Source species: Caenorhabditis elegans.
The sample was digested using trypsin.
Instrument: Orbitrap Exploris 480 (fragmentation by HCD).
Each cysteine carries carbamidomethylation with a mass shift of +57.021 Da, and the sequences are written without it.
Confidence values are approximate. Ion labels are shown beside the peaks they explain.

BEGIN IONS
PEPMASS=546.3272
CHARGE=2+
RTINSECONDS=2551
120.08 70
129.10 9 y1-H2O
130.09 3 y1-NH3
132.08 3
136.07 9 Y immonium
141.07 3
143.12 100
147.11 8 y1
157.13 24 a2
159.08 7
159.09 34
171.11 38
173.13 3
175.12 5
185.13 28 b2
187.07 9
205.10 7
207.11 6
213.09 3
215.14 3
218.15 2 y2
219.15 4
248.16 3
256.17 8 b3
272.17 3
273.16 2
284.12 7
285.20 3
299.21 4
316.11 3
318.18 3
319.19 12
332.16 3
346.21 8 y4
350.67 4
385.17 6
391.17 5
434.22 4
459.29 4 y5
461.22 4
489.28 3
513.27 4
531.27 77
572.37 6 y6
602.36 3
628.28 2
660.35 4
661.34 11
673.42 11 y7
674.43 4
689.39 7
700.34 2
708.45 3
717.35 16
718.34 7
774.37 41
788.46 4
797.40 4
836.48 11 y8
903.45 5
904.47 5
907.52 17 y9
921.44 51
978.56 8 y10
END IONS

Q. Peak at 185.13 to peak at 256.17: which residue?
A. The residue matching the gap of 71.04 is alanine (A), residue mass 71.04.

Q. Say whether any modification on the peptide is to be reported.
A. No reportable modification.

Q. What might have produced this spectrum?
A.
1. LAAYTLLGAAK (confident, 99%)

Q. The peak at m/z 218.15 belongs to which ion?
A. m/z 218.15 is y2: the last 2 residues (AK), charge 1+.

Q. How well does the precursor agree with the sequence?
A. m/z (calc) = 546.3266; error = +1.1 ppm.